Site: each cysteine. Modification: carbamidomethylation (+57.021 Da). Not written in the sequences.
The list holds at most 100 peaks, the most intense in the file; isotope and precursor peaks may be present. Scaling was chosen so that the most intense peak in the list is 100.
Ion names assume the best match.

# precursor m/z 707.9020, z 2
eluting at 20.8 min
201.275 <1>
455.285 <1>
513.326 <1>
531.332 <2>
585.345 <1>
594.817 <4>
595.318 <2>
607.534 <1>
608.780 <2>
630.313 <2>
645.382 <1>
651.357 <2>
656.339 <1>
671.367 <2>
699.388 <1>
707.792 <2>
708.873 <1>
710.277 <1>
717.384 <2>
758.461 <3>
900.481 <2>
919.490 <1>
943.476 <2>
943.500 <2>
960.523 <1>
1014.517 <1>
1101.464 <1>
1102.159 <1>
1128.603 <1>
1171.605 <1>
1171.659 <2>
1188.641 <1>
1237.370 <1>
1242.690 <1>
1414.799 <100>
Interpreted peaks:
531.332: y4
645.382: y5 +N
758.461: y6 +I
960.523: y8 +SD
1188.641: y10 +VE
594.817: y10^2
651.357: y11^2 +L
455.285: b4
513.326: y4-18
943.500: y8-17
1171.605: y10-17
699.388: prec-17^2
1414.799: prec
595.318: y10^2+i
Leading candidate: LLVESDINSIRR, 90%
PTMs: none
Molecular formula: C60H107N19O20
Calculated monoisotopic mass: 1413.7940 Da
Share of listed intensity explained: 82%
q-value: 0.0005
Observed mass: 1413.789 Da

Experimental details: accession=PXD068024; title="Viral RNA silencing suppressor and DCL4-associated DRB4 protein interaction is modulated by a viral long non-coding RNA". Origin (species): Nicotiana benthamiana. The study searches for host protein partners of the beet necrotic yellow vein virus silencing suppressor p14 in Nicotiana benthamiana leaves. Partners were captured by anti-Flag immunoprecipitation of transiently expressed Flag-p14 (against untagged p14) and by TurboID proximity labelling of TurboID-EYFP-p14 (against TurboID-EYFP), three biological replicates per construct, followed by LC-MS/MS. The proteins underwent trypsin digestion.